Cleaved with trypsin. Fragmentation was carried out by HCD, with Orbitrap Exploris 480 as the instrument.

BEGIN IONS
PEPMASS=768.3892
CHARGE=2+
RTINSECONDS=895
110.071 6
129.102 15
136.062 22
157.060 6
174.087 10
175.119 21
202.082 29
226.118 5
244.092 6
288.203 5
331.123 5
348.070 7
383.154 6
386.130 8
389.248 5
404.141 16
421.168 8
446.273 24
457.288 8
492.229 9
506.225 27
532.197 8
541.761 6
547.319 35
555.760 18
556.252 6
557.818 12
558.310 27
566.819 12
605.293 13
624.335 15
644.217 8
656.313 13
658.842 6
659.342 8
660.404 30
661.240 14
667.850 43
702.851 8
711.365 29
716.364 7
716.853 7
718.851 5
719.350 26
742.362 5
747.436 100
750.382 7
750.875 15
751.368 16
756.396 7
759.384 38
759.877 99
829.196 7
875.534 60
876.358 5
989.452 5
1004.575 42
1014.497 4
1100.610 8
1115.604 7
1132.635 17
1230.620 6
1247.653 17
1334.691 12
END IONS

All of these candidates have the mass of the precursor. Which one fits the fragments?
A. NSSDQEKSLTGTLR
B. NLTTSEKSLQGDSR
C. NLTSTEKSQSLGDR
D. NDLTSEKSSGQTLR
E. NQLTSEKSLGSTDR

A, that is, NSSDQEKSLTGTLR.

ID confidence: 99%
Assigned peaks: 747.436 = y(7) | 759.877 = p-NH3++ | 875.534 = y(8) | 667.850 = y(12)++ | 1004.575 = y(9) | 759.384 = p-H2O++ | 547.319 = y(5) | 660.404 = y(6) | 711.365 = y(13)++ | 202.082 = b(2) | 558.310 = y(10)-NH3++ | 446.273 = y(4) | 175.119 = y(1) | 1132.635 = y(10) | 1247.653 = y(11) | 404.141 = b(4) | 624.335 = y(11)++ | 661.240 = b(6) | 557.818 = y(10)-H2O++ | 1334.691 = y(12) | 566.819 = y(10)++ | 174.087 = a(2) | 532.197 = b(5) | 386.130 = b(4)-H2O | 659.342 = y(12)-NH3++ | 644.217 = b(6)-NH3 | 702.851 = y(13)-NH3++ | 1115.604 = y(10)-NH3 | 244.092 = internal-DQ | 658.842 = y(12)-H2O++ | 989.452 = b(9) | 389.248 = y(3) | 288.203 = y(2) | 331.123 = internal-SDQ